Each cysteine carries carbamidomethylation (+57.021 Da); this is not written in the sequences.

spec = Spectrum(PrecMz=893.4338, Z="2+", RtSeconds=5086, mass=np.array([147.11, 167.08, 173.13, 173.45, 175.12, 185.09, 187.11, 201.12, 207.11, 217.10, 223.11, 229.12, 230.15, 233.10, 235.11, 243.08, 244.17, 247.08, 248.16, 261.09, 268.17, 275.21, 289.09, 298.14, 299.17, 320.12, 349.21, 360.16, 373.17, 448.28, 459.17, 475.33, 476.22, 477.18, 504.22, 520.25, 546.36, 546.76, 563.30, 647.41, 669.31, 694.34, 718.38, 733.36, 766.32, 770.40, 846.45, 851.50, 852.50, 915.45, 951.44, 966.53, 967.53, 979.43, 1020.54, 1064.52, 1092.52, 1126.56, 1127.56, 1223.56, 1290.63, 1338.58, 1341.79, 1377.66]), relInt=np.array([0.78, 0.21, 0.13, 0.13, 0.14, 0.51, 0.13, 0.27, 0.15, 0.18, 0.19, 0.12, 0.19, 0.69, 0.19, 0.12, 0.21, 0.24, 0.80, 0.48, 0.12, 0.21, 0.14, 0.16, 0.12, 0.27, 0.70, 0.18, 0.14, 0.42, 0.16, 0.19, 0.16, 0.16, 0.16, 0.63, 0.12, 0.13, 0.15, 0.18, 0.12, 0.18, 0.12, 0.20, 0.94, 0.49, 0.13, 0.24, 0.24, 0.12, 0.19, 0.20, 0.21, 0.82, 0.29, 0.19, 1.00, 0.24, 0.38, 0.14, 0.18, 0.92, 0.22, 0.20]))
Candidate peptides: {"MDTRFN[Deamidated]GGVIMDVTTK": 0.98}
Modified residues: deamidation on N6 | Formula: C75H124N20O26S2 | Theoretical neutral mass: 1784.8437 Da | Precursor error: +5.2 ppm | Explained intensity: 57% | Backbone bonds with an ion: 10 of 15 | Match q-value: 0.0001
Ions assigned: y1 = 147.11, int VT-CO = 173.13, int VT = 201.12, y2-H2O = 230.15, b2 = 247.08, y2 = 248.16, a3 = 320.12, y3 = 349.21, int IMD = 360.16, y4 = 448.28, int RFN[Deamidated]G = 476.22, b4 = 504.22, int DTRF = 520.25, b10 2+ = 546.76, y5 = 563.30, y6 = 694.34, b6 = 766.32, y14 2+ = 770.40, a9 = 951.44, b9 = 979.43, y10 = 1020.54, a10 = 1064.52, b10 = 1092.52, b11 = 1223.56, b12 = 1338.58

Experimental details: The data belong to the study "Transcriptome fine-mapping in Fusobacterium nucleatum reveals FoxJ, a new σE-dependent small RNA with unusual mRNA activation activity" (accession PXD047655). In terms of species, the sample is from Fusobacterium nucleatum subsp. nucleatum ATCC 23726. The study maps transcript 5' and 3' ends in Fusobacterium nucleatum and characterises FoxJ, a sigma E-dependent small RNA. Proteomics compared cells overexpressing FoxJ from a plasmid with empty-plasmid controls, by analysis of an excised SDS gel band and by label-free total proteome analysis. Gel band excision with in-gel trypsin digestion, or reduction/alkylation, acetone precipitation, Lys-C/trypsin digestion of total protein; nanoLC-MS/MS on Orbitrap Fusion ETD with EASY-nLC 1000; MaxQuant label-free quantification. Recorded for this sample: strain: ATCC 23726; material: cells; genome: NZ_CP028109.1. Protein cleavage by trypsin. Instrument: Orbitrap Fusion, HCD.